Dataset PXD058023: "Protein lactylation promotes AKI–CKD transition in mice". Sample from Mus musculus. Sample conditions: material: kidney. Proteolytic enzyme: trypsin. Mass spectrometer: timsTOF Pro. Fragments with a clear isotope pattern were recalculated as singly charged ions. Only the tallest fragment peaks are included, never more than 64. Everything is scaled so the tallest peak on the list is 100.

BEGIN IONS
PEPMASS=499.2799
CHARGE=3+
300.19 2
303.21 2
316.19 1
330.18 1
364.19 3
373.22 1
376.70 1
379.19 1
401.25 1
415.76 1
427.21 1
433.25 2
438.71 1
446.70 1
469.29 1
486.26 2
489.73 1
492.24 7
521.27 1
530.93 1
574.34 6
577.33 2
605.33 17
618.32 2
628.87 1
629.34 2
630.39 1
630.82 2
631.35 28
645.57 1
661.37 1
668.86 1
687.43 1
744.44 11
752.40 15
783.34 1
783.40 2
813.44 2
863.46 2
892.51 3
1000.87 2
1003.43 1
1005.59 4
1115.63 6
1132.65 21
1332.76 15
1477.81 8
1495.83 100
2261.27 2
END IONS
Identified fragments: y_2 +KR 303.21; y_6 631.35; y_7 +L 744.44; y_10 +QIF 1132.65; y_11 +K(lac) 1332.76; b_2 +YK(lac) 364.19; b_3 +Q 492.24; b_4 +I 605.33; b_5 +F 752.40; b_5(2+) 376.70; b_6(2+) +L 433.25; b_11(2+) 661.37; y_10-17 1115.63; precursor 1495.83
First choice: YK(lac)QIFLGGVDKR (prob. 45%); alternatively other (prob. 55%)
Neutral mass: 1494.818 Da